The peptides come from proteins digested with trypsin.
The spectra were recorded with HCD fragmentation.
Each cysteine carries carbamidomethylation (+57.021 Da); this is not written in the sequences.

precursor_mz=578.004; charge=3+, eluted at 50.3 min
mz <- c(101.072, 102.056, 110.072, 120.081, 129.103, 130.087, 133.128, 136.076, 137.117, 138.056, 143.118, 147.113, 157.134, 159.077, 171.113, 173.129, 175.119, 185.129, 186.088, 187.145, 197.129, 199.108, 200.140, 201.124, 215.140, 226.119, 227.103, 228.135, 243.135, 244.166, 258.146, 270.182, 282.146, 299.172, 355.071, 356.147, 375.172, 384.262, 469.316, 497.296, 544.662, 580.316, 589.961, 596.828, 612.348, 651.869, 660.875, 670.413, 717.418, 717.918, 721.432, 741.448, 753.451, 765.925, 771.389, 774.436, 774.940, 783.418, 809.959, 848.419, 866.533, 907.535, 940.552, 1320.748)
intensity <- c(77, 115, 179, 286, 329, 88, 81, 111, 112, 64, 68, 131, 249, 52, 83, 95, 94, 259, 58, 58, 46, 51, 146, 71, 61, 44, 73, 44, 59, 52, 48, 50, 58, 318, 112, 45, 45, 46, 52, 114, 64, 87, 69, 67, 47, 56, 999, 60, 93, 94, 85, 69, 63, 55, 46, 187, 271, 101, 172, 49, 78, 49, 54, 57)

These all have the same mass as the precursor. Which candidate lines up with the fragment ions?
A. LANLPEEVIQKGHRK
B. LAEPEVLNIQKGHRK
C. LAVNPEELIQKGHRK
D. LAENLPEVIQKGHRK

A: LANLPEEVIQKGHRK.

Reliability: very high
Labelled peaks: 101.07 [imm. Q]; 102.06 [imm. E]; 110.07 [imm. H]; 129.10 [y1-H2O]; 130.09 [y1-NH3]; 147.11 [y1]; 157.13 [a2]; 185.13 [b2]; 186.09 [internal AN]; 199.11 [internal PE-CO]; 200.14 [internal NL-CO]; 227.10 [internal PE]; 228.14 [internal NL]; 282.15 [b3-NH3]; 299.17 [b3]; 356.15 [internal PEE]; 469.32 [internal VIQK]; 497.30 [y4]; 612.35 [y10^2+]; 651.87 [y11-H2O^2+]; 660.88 [y11^2+]; 717.42 [y12^2+]; 717.92 [y12^2+ isotope]; 753.45 [y6]; 765.93 [y13-NH3^2+]; 774.44 [y13^2+]; 774.94 [y13^2+ isotope]; 809.96 [y14^2+]; 866.53 [y7]; 1320.75 [y11]